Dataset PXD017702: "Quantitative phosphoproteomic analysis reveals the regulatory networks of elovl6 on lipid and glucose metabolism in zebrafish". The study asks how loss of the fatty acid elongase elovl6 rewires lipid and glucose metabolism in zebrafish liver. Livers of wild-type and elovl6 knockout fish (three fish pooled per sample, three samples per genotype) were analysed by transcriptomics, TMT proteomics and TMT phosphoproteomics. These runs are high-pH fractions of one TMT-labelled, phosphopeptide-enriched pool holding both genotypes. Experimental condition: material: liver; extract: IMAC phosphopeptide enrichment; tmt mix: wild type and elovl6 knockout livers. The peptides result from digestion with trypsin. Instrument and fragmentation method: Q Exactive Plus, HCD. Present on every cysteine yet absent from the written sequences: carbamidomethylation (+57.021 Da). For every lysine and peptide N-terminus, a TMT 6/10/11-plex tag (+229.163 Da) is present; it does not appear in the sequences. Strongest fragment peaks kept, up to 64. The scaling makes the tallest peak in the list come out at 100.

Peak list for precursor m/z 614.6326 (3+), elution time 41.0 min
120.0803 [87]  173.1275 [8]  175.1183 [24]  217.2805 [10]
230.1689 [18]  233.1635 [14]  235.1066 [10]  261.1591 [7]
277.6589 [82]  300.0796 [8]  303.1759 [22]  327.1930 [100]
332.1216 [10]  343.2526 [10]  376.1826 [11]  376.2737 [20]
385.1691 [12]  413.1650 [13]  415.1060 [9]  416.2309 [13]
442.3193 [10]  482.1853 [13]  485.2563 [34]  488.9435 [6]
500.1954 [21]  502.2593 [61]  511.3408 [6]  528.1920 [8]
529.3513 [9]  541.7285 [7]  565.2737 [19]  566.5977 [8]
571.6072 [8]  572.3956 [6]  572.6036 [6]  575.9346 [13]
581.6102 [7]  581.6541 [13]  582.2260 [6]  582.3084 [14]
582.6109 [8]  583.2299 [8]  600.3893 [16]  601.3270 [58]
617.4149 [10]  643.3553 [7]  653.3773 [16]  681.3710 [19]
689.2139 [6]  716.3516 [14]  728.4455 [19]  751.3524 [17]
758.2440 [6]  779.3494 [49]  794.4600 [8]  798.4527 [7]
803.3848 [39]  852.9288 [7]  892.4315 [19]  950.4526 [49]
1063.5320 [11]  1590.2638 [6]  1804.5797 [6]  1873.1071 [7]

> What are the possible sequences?
ADS(ph)PVLFSDVPTER (confidence 0.99)

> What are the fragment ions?
  120.0803 imm. F
  175.1183 y1
  230.1689 whole tag
  233.1635 internal LF-CO
  235.1066 internal FS
  261.1591 internal LF
  416.2309 b2
  485.2563 b3-H3PO4
  502.2593 y4
  582.3084 b4-H3PO4
  583.2299 b3
  601.3270 y5
  681.3710 b5-H3PO4
  716.3516 y6
  751.3524 a5
  779.3494 b5
  794.4600 b6-H3PO4
  803.3848 y7
  892.4315 b6
  950.4526 y8
  1063.5320 y9

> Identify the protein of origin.
protein-serine/threonine phosphatase (ssh2b, A0A2R8RXU6), residues 252 to 265.

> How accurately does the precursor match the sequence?
The deviation from the calculated m/z of 614.6343 is -2.8 ppm.

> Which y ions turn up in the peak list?
y1, y4, y5, y6, y7, y8 and y9.

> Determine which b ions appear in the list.
b2, b3, b5 and b6.